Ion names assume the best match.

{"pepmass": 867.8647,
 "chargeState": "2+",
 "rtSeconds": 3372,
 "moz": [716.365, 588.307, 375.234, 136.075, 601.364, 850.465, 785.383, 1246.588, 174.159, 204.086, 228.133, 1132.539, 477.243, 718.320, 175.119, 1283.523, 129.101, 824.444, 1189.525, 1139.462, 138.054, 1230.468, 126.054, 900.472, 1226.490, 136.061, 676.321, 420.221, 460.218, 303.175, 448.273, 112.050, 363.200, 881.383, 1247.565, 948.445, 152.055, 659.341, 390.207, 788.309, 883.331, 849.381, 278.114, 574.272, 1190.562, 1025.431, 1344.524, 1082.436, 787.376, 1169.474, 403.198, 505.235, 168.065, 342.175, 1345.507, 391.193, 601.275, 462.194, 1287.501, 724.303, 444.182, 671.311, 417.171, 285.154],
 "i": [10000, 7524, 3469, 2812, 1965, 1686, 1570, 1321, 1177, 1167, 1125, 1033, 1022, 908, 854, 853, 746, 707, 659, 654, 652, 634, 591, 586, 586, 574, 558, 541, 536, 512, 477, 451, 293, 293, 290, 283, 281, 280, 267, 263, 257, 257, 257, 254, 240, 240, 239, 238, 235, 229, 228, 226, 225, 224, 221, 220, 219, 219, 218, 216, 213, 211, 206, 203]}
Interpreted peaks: Y immonium 136.08 | y10 718.32 | y1 175.12 | y17 1283.52 | y15 1139.46 | y16 1226.49 | y6 460.22 | y11 881.38 | y8 574.27 | y13 1025.43 | y14 1082.44 | y5 403.20
Peptide call: GGSSYGSGGGSYGSGGGGGGGR [85%]; else other [15%]
Modifications: none
Chemical formula: C67H99N25O30
Explained intensity: 15%
Backbone bonds with an ion: 11 of 21
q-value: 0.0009
Protein: Keratin, type II cytoskeletal 1 (KRT1, P04264)
Protein positions: 528-549
Precursor neutral mass: 1733.715 Da
Peptide ends: one end was not made by the enzyme
Order not fixed by the main ion series: G1-Y5, G10-S11, G13-S14

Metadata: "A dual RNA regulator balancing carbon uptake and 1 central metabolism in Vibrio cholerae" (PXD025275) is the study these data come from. Sample source (organism): Vibrio cholerae O1 biovar El Tor str. N16961. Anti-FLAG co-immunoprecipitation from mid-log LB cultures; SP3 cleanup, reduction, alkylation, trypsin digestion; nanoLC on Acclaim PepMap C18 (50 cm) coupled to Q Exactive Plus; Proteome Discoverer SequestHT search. Recorded for this sample: material: cell lysate immunoprecipitate; genotype: wild type with SPA-tagged vcdP over-expression plasmid; treatment: anti-FLAG pull-down; medium: LB; time: mid-log phase. The proteins were cleaved with trypsin. Instrument: Q Exactive Plus, HCD.